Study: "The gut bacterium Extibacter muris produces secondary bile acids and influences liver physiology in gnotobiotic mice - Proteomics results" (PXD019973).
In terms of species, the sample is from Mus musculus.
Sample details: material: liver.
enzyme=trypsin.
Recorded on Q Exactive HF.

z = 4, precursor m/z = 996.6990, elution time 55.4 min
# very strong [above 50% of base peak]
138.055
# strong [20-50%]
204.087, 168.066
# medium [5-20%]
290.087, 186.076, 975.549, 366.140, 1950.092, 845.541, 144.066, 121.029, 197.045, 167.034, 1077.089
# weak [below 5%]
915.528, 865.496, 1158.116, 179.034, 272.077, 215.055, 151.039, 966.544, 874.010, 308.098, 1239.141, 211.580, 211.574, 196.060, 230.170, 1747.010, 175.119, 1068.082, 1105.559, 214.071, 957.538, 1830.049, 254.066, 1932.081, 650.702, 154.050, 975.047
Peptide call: unidentified
Precursor neutral mass: 3982.767 Da